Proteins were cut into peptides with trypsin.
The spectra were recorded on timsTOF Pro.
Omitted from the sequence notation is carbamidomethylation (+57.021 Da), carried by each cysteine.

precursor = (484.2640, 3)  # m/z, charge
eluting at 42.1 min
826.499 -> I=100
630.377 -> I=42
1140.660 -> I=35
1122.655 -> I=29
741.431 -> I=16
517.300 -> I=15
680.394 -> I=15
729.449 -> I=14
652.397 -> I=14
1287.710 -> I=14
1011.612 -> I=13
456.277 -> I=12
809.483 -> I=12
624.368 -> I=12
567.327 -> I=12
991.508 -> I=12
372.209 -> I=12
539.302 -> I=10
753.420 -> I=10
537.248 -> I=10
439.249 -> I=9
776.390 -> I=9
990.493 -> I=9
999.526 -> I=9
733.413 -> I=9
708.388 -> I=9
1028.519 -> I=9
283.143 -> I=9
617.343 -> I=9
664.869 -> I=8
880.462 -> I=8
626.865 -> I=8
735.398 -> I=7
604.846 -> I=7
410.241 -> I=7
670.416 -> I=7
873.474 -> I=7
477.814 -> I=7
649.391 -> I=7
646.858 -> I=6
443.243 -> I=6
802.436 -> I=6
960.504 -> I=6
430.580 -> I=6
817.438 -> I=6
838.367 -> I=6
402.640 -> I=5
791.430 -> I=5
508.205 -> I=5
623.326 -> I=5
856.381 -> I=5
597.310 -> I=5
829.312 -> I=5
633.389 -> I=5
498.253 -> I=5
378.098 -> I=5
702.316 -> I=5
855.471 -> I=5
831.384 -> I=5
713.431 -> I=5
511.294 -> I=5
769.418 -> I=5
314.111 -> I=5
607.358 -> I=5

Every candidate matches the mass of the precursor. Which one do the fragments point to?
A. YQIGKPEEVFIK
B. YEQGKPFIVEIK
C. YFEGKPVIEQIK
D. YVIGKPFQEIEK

C fits best. Matches (b and y ions) = 1 for A, 1 for B, 7 for C and 1 for D.

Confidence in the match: high
Explained peaks: 283.14 = a2, 517.30 = y4, 630.38 = y5, 680.39 = PVIEQI internal, 729.45 = y6, 809.48 = y7-NH3, 826.50 = y7, 1011.61 = y9, 1122.66 = y10-H2O, 1140.66 = y10, 1287.71 = y11